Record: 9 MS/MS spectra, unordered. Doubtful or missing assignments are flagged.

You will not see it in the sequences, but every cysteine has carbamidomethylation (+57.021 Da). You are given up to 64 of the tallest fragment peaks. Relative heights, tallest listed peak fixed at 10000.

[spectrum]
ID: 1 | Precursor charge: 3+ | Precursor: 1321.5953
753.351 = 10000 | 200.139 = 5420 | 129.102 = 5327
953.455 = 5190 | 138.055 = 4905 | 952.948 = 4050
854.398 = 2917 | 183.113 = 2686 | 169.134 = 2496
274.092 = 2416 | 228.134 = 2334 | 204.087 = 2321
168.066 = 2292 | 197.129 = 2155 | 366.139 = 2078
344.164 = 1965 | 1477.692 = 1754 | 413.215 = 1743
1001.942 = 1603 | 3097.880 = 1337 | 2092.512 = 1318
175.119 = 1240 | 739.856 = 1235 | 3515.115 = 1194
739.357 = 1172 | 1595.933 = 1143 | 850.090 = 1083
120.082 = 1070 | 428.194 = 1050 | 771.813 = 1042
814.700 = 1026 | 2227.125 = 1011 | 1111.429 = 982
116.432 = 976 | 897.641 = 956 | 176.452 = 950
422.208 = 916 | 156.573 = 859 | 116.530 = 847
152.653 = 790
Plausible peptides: no reliable match

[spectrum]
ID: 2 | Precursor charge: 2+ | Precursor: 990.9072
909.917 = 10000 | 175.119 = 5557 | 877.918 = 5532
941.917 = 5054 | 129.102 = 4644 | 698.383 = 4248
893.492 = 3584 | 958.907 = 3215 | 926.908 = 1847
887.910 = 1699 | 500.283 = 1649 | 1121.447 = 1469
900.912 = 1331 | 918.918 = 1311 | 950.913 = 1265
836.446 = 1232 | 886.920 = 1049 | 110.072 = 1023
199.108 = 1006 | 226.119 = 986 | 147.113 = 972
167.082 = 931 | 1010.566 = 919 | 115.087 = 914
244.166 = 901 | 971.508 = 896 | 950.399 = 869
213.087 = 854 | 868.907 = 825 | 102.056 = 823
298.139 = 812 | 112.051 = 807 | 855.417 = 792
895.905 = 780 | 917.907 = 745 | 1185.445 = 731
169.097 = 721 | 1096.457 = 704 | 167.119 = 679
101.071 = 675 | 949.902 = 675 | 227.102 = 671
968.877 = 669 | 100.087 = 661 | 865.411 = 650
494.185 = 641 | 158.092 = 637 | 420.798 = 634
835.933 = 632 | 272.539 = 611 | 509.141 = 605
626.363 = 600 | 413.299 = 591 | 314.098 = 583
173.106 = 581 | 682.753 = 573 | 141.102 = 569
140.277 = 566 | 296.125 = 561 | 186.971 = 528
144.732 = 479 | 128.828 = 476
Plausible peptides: unidentified

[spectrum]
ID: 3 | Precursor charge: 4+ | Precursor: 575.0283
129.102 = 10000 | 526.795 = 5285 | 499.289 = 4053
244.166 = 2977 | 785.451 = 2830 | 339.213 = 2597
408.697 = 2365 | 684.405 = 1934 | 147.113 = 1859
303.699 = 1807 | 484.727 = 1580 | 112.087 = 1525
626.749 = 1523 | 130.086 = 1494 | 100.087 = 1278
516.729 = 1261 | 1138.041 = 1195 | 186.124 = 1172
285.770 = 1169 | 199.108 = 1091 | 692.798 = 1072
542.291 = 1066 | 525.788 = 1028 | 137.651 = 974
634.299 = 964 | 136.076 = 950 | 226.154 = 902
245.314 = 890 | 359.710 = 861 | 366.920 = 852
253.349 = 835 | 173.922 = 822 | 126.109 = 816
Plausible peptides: none found

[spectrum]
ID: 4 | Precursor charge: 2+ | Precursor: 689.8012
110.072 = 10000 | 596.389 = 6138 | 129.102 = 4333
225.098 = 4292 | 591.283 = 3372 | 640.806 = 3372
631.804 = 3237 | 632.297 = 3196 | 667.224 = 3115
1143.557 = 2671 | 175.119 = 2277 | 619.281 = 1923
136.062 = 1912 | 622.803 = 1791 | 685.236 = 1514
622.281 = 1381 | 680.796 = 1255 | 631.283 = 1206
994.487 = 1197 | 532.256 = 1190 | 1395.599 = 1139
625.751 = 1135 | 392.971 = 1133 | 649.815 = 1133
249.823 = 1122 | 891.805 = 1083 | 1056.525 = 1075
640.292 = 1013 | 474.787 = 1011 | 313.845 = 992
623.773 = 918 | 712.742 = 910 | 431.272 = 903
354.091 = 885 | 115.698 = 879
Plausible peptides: unknown

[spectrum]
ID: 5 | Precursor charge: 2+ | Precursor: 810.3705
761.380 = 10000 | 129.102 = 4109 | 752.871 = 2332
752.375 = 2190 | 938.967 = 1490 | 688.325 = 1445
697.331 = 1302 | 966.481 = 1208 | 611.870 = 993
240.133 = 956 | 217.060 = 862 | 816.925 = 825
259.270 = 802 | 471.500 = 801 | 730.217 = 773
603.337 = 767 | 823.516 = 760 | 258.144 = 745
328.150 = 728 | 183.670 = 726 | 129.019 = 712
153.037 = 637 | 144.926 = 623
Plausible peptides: not identified

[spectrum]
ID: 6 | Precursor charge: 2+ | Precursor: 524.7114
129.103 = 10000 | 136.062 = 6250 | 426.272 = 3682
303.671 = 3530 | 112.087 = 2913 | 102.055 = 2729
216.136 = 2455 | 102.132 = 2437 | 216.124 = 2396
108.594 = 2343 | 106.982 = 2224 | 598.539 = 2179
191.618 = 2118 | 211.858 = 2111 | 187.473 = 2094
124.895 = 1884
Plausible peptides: unknown

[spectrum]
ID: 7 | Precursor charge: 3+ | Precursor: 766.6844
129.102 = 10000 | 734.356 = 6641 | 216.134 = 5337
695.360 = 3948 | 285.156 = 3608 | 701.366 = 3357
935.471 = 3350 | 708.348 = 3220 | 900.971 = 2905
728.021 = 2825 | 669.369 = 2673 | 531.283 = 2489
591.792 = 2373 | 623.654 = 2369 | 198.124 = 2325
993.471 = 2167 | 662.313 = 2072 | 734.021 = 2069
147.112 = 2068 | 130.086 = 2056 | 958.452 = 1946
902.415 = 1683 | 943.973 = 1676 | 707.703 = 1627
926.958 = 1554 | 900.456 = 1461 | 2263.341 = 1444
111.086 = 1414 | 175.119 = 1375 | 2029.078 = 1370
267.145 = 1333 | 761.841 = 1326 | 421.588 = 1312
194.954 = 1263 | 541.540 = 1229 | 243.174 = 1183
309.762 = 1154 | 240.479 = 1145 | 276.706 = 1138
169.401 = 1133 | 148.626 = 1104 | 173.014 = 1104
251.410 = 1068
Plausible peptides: unidentified

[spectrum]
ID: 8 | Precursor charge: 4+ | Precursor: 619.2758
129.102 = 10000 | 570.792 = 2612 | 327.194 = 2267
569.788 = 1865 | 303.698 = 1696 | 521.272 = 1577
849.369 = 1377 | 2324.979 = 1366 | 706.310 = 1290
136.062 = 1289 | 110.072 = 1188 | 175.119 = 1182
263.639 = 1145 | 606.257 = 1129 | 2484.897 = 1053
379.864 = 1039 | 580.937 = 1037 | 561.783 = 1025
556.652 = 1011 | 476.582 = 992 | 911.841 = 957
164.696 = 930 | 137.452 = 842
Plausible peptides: not identified

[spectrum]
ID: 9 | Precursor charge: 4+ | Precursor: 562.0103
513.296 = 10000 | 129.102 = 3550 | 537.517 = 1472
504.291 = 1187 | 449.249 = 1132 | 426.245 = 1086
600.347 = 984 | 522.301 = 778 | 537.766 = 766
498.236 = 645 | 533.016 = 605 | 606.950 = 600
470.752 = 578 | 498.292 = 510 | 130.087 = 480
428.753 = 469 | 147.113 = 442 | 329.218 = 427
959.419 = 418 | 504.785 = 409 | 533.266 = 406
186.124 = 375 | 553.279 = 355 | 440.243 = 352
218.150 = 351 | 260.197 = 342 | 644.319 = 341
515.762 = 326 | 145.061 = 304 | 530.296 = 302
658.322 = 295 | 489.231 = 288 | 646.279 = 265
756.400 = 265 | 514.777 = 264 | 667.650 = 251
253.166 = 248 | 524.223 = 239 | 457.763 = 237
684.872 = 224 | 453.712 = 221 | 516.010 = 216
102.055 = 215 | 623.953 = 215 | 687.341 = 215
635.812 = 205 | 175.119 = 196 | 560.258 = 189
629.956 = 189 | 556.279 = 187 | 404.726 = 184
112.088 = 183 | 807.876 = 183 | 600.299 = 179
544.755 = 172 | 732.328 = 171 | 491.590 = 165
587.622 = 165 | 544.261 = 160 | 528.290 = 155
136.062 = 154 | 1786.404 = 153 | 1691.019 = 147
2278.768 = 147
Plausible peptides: unassigned

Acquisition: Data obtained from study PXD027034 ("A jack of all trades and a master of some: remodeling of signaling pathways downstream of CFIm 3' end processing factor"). The specimen is from Homo sapiens. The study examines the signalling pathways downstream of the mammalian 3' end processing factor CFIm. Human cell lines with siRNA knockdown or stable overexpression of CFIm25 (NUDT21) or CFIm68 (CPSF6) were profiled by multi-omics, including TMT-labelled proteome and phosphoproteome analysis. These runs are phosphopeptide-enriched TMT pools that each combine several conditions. The instrument was Q Exactive HF.